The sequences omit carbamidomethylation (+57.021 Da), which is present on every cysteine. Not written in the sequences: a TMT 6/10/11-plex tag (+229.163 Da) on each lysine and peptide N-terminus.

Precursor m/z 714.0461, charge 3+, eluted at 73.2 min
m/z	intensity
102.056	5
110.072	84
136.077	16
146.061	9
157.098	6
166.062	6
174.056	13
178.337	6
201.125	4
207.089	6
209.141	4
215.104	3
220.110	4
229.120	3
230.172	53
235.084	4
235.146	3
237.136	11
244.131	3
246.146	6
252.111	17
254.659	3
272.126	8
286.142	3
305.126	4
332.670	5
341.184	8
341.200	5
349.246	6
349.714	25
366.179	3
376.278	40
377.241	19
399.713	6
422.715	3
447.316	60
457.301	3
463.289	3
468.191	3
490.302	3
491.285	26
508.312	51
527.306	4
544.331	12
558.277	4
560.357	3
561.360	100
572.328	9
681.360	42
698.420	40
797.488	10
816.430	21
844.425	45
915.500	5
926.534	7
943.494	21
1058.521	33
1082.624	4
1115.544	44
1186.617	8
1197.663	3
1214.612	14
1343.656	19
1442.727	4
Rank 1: FNW[Trp->Kynurenin]YVDGVEVHNAK
Certainty: 90%
Modified residues: oxidation to kynurenine on W3
Molecular formula: C93[13C]8H148N22[15N]2O27
Precursor error: +0.5 ppm
Cleavages seen: 13 of 13
Precursor neutral mass: 2139.116 Da
Peak annotations: 102.06 immonium E; 110.07 immonium H; 136.08 immonium Y; 157.10 internal GV; 201.13 internal VE-CO; 209.14 internal VH-CO; 215.10 internal VD; 229.12 internal VE; 230.17 tag ion; 237.14 internal VH; 252.11 internal HN; 272.13 internal VDG; 286.14 internal GVE; 305.13 internal NW[Trp->Kynurenin]; 341.20 y(4)-NH3++; 349.25 a(1); 349.71 y(4)++; 366.18 internal EVH; 376.28 y(1); 377.24 b(1); 447.32 y(2); 463.29 a(2); 468.19 internal NW[Trp->Kynurenin]Y; 491.29 b(2); 544.33 y(3)-NH3; 561.36 y(3); 681.36 b(3); 698.42 y(4); 797.49 y(5); 816.43 y(12)-H2O++; 844.43 b(4); 915.50 a(5); 926.53 y(6); 943.49 b(5); 1058.52 b(6); 1082.62 y(8); 1115.54 b(7); 1186.62 a(8); 1214.61 b(8); 1343.66 b(9); 1442.73 b(10)

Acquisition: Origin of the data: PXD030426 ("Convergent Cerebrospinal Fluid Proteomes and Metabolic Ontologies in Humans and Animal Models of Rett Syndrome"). Species listed for the study: Homo sapiens and Rattus norvegicus. The enzyme used for digestion was trypsin. Data were collected with HCD fragmentation on Orbitrap Fusion Lumos.